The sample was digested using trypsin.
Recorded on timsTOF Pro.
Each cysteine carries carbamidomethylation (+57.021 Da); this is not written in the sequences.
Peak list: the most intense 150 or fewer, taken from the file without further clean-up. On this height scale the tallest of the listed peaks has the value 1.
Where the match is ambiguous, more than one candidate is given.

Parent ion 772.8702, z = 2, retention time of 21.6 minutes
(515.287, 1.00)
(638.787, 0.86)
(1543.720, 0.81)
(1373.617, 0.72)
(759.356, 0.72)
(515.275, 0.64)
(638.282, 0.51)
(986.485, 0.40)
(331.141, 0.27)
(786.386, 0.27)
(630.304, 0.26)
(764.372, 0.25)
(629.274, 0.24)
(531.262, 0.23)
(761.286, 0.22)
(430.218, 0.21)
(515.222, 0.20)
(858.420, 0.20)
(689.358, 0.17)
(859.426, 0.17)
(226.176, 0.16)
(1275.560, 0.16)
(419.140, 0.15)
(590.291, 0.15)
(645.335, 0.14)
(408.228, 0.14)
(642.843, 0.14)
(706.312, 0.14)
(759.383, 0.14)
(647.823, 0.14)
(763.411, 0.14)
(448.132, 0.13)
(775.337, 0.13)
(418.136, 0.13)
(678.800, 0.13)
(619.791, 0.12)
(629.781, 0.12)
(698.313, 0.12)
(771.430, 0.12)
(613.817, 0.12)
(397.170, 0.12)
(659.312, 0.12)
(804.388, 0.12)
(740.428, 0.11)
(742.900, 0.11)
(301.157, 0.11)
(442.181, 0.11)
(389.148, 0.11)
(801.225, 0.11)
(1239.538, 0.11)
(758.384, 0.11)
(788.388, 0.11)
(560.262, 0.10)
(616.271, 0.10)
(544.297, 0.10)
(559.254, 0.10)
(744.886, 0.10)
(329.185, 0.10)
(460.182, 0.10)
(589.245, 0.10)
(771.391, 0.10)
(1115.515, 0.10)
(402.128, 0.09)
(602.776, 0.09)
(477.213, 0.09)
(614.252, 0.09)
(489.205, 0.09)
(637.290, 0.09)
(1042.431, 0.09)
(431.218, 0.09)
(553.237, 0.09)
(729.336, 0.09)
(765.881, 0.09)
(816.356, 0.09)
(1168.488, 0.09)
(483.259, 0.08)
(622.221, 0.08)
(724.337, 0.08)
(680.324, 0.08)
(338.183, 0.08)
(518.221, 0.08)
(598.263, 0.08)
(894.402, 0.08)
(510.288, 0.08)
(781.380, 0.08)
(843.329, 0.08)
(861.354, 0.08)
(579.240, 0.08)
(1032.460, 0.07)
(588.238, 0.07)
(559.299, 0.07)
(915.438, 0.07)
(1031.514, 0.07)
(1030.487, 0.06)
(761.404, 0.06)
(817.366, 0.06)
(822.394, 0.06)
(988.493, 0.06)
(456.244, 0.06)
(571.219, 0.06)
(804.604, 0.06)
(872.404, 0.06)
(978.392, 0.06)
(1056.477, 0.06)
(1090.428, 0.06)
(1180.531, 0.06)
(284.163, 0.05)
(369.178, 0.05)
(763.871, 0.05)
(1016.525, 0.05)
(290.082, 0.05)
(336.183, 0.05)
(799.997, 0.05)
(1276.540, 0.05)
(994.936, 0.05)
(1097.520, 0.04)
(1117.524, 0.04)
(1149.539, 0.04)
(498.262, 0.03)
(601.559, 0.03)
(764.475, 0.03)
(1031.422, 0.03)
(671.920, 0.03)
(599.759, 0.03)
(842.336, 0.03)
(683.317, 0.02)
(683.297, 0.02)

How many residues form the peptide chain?
Peptide length = 14 residues.

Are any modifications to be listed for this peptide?
No, nothing to report.

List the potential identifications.
VAVCEQVEDPAEAK, 99%

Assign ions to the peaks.
329.19 y3-H2O, 369.18 int(PAEA), 389.15 int(VCE), 430.22 b4, 431.22 b4 isotope, 498.26 y5-NH3, 515.29 y5, 531.26 a5, 559.25 b5, 629.27 y11-H2O 2+, 629.78 y11-H2O 2+ isotope, 630.30 y6, 638.28 y11 2+, 678.80 y12-H2O 2+, 759.36 y7, 763.87 precursor-H2O 2+, 764.37 precursor-NH3 2+, 786.39 b7, 858.42 y8, 859.43 y8 isotope, 915.44 b8, 986.49 y9, 1097.52 y10-H2O, 1115.52 y10, 1180.53 b11-H2O, 1275.56 y11

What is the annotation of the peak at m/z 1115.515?
m/z 1115.515 is labelled y10, which refers to the last 10 residues (EQVEDPAEAK), charge 1+.

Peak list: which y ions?
y5, y6, y7, y8, y9, y10 and y11.